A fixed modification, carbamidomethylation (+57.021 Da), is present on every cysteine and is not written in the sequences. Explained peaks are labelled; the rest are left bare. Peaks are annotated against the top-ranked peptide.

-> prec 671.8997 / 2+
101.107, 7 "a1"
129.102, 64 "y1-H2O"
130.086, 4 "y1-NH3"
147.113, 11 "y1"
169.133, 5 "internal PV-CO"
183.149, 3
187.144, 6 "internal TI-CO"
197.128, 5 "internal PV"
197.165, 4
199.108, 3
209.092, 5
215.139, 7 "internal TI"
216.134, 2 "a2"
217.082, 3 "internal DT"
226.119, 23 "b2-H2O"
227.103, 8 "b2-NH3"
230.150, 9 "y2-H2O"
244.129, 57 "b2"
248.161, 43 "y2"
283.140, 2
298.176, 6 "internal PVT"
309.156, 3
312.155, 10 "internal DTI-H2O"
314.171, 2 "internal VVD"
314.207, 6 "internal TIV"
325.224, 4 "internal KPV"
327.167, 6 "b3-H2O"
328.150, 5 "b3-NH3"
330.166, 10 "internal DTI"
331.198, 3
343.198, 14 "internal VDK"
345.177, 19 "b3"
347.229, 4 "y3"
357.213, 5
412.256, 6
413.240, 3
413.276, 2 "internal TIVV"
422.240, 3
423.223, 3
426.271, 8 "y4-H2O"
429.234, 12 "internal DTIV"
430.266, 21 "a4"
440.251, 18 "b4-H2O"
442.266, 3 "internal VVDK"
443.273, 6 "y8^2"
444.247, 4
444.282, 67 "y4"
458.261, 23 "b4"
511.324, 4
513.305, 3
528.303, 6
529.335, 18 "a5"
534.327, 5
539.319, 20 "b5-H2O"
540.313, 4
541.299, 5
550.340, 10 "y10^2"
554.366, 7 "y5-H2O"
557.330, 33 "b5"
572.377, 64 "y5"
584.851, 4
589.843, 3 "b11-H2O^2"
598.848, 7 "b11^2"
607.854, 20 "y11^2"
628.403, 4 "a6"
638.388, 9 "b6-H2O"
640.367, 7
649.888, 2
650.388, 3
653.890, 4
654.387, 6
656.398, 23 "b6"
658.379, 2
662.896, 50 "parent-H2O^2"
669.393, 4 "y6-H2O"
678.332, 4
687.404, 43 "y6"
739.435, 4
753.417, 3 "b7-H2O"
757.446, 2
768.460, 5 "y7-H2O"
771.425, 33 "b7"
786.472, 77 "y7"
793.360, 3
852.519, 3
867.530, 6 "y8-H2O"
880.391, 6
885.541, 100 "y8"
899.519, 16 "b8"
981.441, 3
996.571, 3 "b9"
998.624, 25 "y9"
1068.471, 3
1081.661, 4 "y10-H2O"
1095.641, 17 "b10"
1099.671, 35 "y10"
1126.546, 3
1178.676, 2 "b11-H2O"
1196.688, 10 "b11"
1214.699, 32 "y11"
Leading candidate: KDTIVVDKPVTK [high]
Chemical formula: C60H107N15O19; Theoretical neutral mass: 1341.7868 Da; Precursor mass error: -1.4 ppm; Explained intensity: 90%; Bond coverage: 11 of 11; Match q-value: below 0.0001; Source protein: NADH-quinone oxidoreductase subunit B (nuoB, A0A0H5BMP9); Protein positions: 249-260; Precursor neutral mass: 1341.785 Da

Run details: Biological source: Prevotella intermedia ATCC 25611 = DSM 20706. The digest was prepared with trypsin. The experiment used Orbitrap Fusion Lumos as its mass spectrometer.